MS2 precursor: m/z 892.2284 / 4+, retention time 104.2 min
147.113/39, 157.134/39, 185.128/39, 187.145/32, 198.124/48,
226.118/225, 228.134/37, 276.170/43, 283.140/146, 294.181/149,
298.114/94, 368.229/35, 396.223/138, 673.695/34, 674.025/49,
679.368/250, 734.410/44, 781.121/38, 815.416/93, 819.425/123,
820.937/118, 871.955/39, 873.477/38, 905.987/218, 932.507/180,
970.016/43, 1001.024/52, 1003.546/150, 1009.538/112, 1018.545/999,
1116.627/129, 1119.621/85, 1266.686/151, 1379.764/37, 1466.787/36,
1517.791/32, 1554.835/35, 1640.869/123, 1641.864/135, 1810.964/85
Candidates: {"FKTLEEAIALNNSVPQGLSSSIFTQRPETIFK": 0.99}
Chemical formula: C161H257N41O50; Error: +0.5 ppm; Cleavages seen: 16 of 31; Source protein: aldehyde dehydrogenase (NAD(+)) (KK1_034839, A0A151RMA7); Protein positions: 372-403
Peaks accounted for:
147.113 → y1
157.134 → int. AI-CO
185.128 → int. AI
198.124 → int. PQ-CO
226.118 → int. PQ
228.134 → int. LN
276.170 → b2
283.140 → int. PQG
294.181 → y2
396.223 → int. PQGL
679.368 → y18+++
734.410 → y6
819.425 → b7
820.937 → y14++
873.477 → y7-NH3
905.987 → y16++
932.507 → b8
970.016 → y17++
1003.546 → b9
1009.538 → y18-H2O++
1018.545 → y18++
1116.627 → b10
1119.621 → y9
1266.686 → y10
1379.764 → y11
1466.787 → y12
1640.869 → y14
1641.864 → y14 13C
1810.964 → y16

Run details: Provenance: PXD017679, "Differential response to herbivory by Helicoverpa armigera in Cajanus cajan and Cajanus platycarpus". The sample was sourced from Cajanus cajan. Experimental condition: material: leaf. The proteins underwent trypsin digestion. The instrument used was Q Exactive HF.